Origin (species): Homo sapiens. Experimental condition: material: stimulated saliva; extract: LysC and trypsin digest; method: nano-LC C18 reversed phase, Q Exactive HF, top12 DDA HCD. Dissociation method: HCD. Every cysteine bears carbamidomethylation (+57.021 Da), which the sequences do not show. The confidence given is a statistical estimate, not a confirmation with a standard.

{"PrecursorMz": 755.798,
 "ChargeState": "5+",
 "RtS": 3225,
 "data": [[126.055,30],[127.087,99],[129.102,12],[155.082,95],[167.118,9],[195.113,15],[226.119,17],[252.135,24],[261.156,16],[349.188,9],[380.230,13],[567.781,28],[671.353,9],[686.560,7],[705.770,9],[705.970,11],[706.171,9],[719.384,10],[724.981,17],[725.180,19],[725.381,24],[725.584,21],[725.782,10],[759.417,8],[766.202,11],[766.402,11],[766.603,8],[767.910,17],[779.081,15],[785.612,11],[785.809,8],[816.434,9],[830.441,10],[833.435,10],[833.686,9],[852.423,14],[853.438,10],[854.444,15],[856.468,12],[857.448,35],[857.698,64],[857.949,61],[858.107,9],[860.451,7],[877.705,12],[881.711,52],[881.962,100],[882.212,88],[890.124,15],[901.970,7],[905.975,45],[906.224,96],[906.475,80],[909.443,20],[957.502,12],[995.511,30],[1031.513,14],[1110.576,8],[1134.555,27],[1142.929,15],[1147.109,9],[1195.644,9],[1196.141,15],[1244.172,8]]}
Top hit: GPPPPPGKPQGPPPQGGNKPQGPPPPGKPQGPPPQGDNK
Confidence: 90%
PTMs: none; Calculated monoisotopic mass: 3773.9390 Da; Backbone bonds with an ion: 11 of 38; Taxon: Homo sapiens; Order taken from the database: G1-P2, P6-P12, P13-K19, P20-G22, P23-K28, P29-Q30, P32-D37, N38-K39
Ion assignments:
127.087	a2
129.102	y1-H2O
155.082	b2
252.135	b3
261.156	y2
349.188	b4
380.230	internal PPGK
567.781	y11²⁺
724.981	y37⁵⁺
725.180	y37⁵⁺ 13C
725.381	y37⁵⁺ 13C2
725.584	y37⁵⁺ 13C3
852.423	y8
854.444	y17²⁺
890.124	y27³⁺
909.443	y9
995.511	y20²⁺
1110.576	y34³⁺
1134.555	y11
1142.929	y35³⁺